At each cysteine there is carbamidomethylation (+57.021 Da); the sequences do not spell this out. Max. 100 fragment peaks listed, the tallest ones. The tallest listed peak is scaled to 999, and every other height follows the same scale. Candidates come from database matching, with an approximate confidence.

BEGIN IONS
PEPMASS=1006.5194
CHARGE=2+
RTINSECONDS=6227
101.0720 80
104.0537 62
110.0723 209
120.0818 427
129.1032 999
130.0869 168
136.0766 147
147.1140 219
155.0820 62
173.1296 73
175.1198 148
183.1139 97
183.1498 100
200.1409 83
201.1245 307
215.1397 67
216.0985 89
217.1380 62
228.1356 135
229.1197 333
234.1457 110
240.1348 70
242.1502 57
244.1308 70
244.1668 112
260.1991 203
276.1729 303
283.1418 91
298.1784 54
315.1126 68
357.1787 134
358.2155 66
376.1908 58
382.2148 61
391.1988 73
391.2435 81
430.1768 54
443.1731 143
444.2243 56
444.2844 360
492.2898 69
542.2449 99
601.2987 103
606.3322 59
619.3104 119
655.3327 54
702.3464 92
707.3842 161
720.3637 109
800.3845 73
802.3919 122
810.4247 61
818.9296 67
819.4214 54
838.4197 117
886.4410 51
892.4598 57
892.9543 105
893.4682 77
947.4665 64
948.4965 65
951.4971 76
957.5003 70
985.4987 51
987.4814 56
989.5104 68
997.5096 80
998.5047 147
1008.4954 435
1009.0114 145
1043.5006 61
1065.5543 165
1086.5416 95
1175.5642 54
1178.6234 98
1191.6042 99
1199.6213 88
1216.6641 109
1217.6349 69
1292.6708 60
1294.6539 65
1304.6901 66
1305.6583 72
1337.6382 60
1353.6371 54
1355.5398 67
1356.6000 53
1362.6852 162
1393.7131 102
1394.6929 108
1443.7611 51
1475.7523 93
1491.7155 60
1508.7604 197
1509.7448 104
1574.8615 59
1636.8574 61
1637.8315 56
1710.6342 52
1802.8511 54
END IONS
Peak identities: 147.1140 y1 +K, 260.1991 y2 +I, 391.2435 y3 +M, 492.2898 y4 +T, 606.3322 y5 +N, 707.3842 y6 +T, 838.4197 y7 +M, 951.4971 y8 +L, 1065.5543 y9 +N, 1178.6234 y10 +I, 1292.6708 y11 +N, 1393.7131 y12 +T, 1508.7604 y13 +D, 1636.8574 y14 +K, 818.9296 y14++, 892.4598 y15++ +F, 229.1197 b2 +EV, 376.1908 b3 +F, 619.3104 b5 +KD, 720.3637 b6 +T, 1305.6583 b11, 129.1032 y1-H2O, 130.0869 y1-NH3, 1491.7155 y13-NH3, 810.4247 y14-NH3++, 601.2987 b5-H2O, 702.3464 b6-H2O, 1043.5006 b9-H2O, 802.3919 b14-H2O++, 201.1245 a2, 997.5096 p-H2O++, 391.1988 int FKD, 104.0537 imm(M), 120.0818 imm(F), 892.9543 y15++ isotope
Peptide call: EVFKDTNINLMTNTMIK
Assignment confidence: 99%
Lower-ranked matches: none found
PTMs: none; Calculated mass: 2011.0118 Da; Explained intensity: 45%; Bonds covered: 15 of 16; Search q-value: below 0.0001; Species: Candida albicans; Observed mass: 2011.024 Da; Residues whose order the peaks leave open: E1-V2

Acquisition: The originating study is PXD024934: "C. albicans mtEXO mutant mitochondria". Material from Candida albicans was analysed. Recorded for this sample: material: isolated mitochondria; extract: FASP trypsin digest. Cleaved with trypsin. Instrument and fragmentation method: LTQ Orbitrap Elite, HCD.